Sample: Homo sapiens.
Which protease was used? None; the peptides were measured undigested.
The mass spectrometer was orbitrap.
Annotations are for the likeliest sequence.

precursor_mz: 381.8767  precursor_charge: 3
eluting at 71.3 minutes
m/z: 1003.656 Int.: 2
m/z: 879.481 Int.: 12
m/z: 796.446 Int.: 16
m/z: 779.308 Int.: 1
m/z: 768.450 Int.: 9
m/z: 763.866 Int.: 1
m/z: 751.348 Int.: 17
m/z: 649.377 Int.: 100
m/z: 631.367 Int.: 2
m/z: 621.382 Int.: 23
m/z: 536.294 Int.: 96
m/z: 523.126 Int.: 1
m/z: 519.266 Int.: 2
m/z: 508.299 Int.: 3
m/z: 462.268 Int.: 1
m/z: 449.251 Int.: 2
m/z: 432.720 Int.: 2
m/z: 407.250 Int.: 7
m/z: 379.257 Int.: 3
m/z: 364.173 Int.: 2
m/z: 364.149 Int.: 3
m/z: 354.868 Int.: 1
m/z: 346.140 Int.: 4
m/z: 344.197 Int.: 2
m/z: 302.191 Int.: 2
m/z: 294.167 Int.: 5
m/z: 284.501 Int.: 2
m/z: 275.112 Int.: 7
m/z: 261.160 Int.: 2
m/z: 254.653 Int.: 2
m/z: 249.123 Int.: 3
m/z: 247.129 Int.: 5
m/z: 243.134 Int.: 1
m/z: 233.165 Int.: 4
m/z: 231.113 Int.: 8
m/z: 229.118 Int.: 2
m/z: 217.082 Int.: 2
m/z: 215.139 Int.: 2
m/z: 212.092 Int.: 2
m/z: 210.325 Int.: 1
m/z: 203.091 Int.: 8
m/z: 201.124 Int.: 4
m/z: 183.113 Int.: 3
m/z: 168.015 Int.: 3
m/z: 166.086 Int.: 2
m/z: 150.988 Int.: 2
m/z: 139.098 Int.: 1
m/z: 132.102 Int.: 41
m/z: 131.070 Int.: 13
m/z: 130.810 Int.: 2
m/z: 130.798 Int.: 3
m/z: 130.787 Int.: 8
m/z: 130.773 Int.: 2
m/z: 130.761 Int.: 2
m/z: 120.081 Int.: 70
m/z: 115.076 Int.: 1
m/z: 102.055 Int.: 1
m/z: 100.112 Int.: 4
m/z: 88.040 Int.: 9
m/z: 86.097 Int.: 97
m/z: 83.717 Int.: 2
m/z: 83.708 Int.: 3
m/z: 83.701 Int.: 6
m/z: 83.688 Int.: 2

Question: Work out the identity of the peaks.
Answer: 132.102 y1+ +L, 247.129 y2+ +D, 294.167 b2+ +RH, 407.250 b3+ +I, 536.294 b4+ +E, 649.377 b5+ +I, 796.446 b6+ +F, 449.251 b7++ +T, 229.118 y2-H2O+, 519.266 b4-NH3+, 631.367 b5-H2O+, 879.481 b7-H2O+, 379.257 a3+, 508.299 a4+, 621.382 a5+, 768.450 a6+, 215.139 int. IE-CO, 217.082 int. TD, 231.113 int. FT-H2O, 233.165 int. IF-CO, 243.134 int. IE, 249.123 int. FT, 261.160 int. IF, 346.140 int. FTD-H2O, 364.149 int. FTD, 86.097 immonium L/I, 88.040 immonium D, 102.055 immonium E, 120.081 immonium F

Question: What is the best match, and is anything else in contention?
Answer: RHIEIFTDL, almost certain, 99%